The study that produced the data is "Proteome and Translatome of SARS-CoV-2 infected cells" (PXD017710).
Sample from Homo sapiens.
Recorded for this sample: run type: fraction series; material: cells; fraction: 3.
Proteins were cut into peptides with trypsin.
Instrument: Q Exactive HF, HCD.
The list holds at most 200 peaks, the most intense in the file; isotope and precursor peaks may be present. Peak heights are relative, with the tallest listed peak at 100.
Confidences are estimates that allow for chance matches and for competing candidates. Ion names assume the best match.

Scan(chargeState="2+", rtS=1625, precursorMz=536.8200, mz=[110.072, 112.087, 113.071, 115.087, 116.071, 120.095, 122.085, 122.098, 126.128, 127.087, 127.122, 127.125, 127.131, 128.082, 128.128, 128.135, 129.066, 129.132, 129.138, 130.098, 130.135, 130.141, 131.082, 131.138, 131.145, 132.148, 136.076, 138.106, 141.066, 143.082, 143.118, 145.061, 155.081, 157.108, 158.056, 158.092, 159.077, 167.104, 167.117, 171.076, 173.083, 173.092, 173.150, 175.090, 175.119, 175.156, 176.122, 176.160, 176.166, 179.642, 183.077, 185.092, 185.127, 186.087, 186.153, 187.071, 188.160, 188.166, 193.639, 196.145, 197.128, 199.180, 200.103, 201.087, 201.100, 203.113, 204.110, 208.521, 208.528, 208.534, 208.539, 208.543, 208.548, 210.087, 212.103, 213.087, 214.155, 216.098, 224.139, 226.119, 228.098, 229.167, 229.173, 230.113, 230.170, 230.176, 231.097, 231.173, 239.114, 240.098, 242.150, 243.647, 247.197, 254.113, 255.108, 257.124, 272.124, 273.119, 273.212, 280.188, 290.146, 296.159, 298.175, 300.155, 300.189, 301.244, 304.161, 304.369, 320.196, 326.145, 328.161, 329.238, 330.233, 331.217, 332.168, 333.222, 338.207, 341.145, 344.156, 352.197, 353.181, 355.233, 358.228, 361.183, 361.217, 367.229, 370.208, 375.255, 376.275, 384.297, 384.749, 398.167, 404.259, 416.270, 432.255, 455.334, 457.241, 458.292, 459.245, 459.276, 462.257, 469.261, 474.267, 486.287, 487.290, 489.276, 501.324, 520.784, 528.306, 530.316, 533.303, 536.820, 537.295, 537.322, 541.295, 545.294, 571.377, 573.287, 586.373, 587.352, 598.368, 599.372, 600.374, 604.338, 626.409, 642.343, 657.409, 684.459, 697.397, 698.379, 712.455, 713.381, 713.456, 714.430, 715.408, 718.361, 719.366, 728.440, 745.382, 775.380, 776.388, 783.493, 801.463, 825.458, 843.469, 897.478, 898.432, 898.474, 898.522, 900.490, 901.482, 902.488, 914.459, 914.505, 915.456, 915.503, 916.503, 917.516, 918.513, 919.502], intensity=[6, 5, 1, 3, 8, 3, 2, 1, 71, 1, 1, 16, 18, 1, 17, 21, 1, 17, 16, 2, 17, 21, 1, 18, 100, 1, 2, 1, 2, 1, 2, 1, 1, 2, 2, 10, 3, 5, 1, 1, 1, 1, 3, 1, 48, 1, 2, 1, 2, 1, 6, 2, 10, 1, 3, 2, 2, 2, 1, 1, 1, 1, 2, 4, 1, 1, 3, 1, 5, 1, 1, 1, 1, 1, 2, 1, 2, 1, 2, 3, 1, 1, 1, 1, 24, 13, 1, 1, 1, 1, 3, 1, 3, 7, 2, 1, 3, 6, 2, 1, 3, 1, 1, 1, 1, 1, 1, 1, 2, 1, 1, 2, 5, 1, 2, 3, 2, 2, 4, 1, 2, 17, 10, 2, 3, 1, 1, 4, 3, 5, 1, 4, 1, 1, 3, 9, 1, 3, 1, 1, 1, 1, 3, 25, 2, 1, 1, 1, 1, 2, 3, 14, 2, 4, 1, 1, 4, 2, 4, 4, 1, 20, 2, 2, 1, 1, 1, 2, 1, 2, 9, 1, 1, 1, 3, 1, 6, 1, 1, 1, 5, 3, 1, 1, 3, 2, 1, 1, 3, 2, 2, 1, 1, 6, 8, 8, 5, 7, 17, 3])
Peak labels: 112.087 (imm(R-NH3)), 126.128 (tag reporter), 127.122 (tag reporter), 127.125 (tag reporter), 127.131 (tag reporter), 128.128 (tag reporter), 128.135 (tag reporter), 129.132 (tag reporter), 129.138 (tag reporter), 130.135 (tag reporter), 130.141 (tag reporter), 131.138 (tag reporter), 131.145 (tag reporter), 132.148 (tag reporter isotope), 157.108 (y1-H2O), 158.092 (y1-NH3), 175.119 (y1), 176.122 (y1 isotope), 230.170 (intact tag), 231.173 (intact tag isotope), 273.119 (y2-NH3), 290.146 (y2), 300.155 (internal LAD), 330.233 (a1), 344.156 (y3-NH3), 355.233 (internal QLL), 358.228 (b1), 361.183 (y3), 457.241 (y4-NH3), 458.292 (a2), 469.261 (b2-NH3), 474.267 (y4), 486.287 (b2), 487.290 (b2 isotope), 528.306 (p-NH3^2+), 536.820 (p^2+), 537.322 (p^2+ isotope), 571.377 (a3), 587.352 (y5), 599.372 (b3), 600.374 (b3 isotope), 684.459 (a4), 697.397 (y6-H2O), 698.379 (y6-NH3), 712.455 (b4), 713.456 (b4 isotope), 715.408 (y6), 783.493 (b5), 898.522 (b6)
Best candidate: (tmt)-QQLLADR
Confidence in the match: very strong, 99%
Close rivals: none close
PTMs: a TMT 6/10/11-plex tag on the N-terminus; Elemental formula: C43[13C]4H82N13[15N]O14; Theoretical neutral mass: 1071.6239 Da; Source protein: SWI/SNF complex subunit SMARCC2 (SMARCC2, Q8TAQ2); Protein positions: 925-931; Species: Homo sapiens